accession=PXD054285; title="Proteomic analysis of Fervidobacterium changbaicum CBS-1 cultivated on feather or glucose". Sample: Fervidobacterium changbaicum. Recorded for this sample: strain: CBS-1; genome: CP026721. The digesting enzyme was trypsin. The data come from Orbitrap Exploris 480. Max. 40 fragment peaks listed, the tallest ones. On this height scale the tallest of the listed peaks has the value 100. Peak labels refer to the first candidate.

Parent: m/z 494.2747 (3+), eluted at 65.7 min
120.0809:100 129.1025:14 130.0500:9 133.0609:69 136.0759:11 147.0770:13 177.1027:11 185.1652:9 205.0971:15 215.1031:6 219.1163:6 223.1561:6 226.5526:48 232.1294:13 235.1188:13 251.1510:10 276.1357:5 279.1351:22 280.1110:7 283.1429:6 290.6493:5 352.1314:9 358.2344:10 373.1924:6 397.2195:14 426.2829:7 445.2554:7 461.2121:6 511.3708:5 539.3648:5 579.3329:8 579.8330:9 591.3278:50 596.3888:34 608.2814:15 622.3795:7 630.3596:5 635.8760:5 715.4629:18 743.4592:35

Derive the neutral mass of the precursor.
It comes to 1479.802 Da, via (m/z − 1.00728) × 3.

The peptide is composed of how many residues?
It has 13 residues.

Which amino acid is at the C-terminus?
Q, glutamine.

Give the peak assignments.
120.0809 F immonium, 591.3278 y5, 743.4592 b7, 596.3888 b6, 715.4629 a7, 205.0971 internal GF, 397.2195 y3, 235.1188 internal PH, 147.0770 y1, 177.1027 internal GF-CO, 251.1510 internal HL, 352.1314 internal GFM(ox), 130.0500 y1-NH3, 445.2554 internal PPHL, 426.2829 b4, 223.1561 internal HL-CO, 539.3648 b5, 511.3708 a5

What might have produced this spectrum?
LRGVIGFM(ox)PPHLQ (0.99)

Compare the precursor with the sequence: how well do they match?
Expected m/z 494.2746; deviation +0.2 ppm.

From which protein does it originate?
M42 family peptidase (CBS1_04255, A0ABX5QRF8), residues 113 to 125.